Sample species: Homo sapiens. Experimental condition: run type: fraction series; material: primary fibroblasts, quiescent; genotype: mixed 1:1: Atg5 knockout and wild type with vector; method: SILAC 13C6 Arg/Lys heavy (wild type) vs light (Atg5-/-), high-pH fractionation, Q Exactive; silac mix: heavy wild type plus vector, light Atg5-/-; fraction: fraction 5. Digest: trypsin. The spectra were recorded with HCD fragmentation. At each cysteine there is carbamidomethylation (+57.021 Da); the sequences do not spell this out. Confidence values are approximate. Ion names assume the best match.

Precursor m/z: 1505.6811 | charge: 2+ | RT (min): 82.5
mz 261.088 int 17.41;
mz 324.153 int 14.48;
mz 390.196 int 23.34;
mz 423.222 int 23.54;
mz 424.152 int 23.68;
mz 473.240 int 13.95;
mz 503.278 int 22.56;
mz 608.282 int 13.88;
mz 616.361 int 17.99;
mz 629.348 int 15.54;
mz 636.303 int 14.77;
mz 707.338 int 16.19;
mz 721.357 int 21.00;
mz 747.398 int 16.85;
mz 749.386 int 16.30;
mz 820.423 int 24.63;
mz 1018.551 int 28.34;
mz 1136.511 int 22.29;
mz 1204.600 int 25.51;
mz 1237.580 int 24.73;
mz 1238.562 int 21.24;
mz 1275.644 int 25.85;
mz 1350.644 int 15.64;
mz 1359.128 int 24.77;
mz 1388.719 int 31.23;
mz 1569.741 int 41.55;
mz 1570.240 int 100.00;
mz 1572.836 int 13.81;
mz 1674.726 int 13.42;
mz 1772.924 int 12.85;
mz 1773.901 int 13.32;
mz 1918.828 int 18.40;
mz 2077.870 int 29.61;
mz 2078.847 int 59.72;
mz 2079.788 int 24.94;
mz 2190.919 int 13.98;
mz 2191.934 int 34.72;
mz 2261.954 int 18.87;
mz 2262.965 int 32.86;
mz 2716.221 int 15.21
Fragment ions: 390.196 is y3, 424.152 is internal MEY, 473.240 is b4, 503.278 is y4, 616.361 is y5, 636.303 is b5, 747.398 is y6, 749.386 is b6, 820.423 is b7, 1136.511 is y9, 1237.580 is y10, 1350.644 is y11, 2077.870 is y16, 2190.919 is y17, 2191.934 is y17 iso1, 2261.954 is y18, 2262.965 is y18 iso1
What it could be:
1. LVMEYLAICDECYITEMEMLLNEK, high
Calculated monoisotopic mass: 3009.3554 Da
Precursor error: -2.6 ppm
Cleavages seen: 12 of 23
Species: Homo sapiens
Order taken from the database: L1-E4, C9-Y13, E16-E18, N22-K24